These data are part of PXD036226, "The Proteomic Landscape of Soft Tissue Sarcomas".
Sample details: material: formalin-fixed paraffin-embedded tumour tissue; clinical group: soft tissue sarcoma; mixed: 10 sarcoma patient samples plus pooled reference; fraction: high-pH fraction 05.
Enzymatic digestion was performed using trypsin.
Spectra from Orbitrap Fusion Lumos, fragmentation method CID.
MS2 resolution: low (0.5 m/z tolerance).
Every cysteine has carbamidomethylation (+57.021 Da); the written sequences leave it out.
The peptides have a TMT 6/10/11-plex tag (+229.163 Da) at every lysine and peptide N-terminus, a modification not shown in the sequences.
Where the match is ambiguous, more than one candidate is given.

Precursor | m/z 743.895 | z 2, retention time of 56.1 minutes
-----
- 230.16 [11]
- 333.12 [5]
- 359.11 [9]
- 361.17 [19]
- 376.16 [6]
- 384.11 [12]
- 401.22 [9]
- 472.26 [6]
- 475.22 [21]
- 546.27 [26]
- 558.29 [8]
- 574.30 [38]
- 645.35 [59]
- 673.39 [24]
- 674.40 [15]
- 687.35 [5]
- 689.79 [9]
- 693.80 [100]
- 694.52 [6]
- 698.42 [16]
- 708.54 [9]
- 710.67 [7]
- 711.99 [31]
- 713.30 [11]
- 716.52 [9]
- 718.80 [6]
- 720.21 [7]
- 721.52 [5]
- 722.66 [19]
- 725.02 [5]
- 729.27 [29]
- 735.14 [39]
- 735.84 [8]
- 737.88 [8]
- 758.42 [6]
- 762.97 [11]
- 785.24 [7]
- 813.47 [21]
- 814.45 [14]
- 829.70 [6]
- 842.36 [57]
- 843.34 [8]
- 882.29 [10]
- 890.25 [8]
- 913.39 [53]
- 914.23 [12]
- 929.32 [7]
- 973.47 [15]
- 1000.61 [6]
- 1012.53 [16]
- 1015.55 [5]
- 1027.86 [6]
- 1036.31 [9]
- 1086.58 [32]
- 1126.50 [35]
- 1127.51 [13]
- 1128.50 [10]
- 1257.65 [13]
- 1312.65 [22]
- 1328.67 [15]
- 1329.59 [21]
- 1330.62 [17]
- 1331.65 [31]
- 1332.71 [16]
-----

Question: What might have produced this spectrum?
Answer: MNVAPACLPER
Confidence: 99%

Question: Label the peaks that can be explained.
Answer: 401.22 -> y3 | 842.36 -> y7 | 913.39 -> y8 | 1012.53 -> y9 | 1126.50 -> y10 | 361.17 -> b1 | 475.22 -> b2 | 574.30 -> b3 | 645.35 -> b4 | 813.47 -> b6 | 973.47 -> b7 | 1086.58 -> b8 | 1312.65 -> b10 | 384.11 -> y3-NH3 | 333.12 -> a1 | 546.27 -> a3 | 735.14 -> precursor-H2O^2+ | 814.45 -> b6 iso1 | 843.34 -> y7 iso1 | 914.23 -> y8 iso1 | 1127.51 -> y10 iso1

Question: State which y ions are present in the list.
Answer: y3, y7, y8, y9 and y10.